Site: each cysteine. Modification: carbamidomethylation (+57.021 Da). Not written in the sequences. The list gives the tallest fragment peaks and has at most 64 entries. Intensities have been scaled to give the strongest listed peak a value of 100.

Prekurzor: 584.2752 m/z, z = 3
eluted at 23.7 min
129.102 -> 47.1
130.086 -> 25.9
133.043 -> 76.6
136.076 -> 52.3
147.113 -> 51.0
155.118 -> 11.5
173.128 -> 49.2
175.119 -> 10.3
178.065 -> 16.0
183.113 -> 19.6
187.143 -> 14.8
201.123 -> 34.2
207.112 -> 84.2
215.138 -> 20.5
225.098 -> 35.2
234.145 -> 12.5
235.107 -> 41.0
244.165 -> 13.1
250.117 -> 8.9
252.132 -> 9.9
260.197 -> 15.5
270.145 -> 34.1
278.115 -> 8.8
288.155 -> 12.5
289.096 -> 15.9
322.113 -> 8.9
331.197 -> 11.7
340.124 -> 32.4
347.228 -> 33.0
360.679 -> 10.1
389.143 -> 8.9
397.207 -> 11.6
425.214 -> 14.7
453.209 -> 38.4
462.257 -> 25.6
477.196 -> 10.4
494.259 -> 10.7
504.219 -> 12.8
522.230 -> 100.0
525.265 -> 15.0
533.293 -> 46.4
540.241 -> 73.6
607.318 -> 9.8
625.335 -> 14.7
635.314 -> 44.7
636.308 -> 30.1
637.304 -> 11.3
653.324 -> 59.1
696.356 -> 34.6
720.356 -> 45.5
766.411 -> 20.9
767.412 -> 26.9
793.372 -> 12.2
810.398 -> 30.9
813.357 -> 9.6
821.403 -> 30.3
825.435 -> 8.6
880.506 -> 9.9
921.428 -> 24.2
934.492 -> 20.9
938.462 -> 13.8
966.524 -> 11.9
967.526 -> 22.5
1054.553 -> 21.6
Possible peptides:
1. HSDISLCQNYADSLK | secure, 99%
PTMs: only the fixed ones | Formula: C73H115N21O27S | Monoisotopic mass: 1749.7992 Da | Mass error: +2.6 ppm | Intensity explained: 70% | Backbone bonds with an ion: 13 of 14 | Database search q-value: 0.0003 | Source protein: CHCH domain-containing protein (PF3D7_1234900, Q8I573) | Residues whose order the peaks leave open: H1-S2
Fragment ions: y1-H2O = 129.102, y1-NH3 = 130.086, immonium C(cam) = 133.043, immonium Y = 136.076, y1 = 147.113, internal IS-CO = 173.128, internal IS-H2O = 183.113, internal IS = 201.123, internal YA-CO = 207.112, b2 = 225.098, internal YA = 235.107, internal NY-CO = 250.117, y2 = 260.197, internal NY = 278.115, internal CQ = 289.096, b3-H2O = 322.113, b3 = 340.124, y3 = 347.228, a4 = 425.214, b4 = 453.209, y4 = 462.257, b5-H2O = 522.230, y5 = 533.293, b5 = 540.241, a6 = 625.335, b6-H2O = 635.314, b6 = 653.324, y6 = 696.356, y7-NH3 = 793.372, y7 = 810.398, b7 = 813.357, y8-NH3 = 921.428, y8 = 938.462

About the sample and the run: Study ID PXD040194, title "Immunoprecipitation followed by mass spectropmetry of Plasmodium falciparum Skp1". The sample was taken from Plasmodium falciparum 3D7. The peptides result from digestion with trypsin. MS/MS on Q Exactive HF, fragmentation by HCD.